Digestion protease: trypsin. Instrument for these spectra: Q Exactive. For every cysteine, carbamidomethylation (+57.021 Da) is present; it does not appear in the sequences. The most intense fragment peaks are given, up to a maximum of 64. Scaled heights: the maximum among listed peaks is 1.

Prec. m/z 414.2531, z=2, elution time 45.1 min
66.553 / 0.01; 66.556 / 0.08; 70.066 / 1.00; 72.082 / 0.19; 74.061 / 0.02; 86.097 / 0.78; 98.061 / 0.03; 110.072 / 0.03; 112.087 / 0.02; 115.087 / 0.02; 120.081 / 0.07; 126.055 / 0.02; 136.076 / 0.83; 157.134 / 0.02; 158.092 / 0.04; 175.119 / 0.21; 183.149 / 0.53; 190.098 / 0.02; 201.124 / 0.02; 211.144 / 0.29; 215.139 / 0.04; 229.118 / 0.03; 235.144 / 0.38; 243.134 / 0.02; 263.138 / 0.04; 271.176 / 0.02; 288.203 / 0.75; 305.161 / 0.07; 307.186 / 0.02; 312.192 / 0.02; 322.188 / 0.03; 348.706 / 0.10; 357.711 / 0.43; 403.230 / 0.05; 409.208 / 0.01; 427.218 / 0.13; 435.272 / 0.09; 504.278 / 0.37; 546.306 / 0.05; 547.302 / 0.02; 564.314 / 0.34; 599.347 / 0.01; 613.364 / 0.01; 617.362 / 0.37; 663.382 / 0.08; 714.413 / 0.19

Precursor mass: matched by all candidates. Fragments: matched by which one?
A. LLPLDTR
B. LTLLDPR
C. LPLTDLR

The peptide is LPLTDLR (C). The b and y ion matches total 4 for A, 6 for B and 8 for C.

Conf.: 0.99
Fragment assignments:
imm. P	70.066
imm. T	74.061
imm. L/I	86.097
imm. R-NH3	112.087
y1-NH3	158.092
y1	175.119
a2	183.149
int. DL-CO	201.124
b2	211.144
int. LT	215.139
int. DL	229.118
y2-NH3	271.176
y2	288.203
int. PLT	312.192
y6-H2O²⁺	348.706
y6²⁺	357.711
y3	403.230
int. PLTD	427.218
y4	504.278
y5-H2O	599.347
y5	617.362
y6	714.413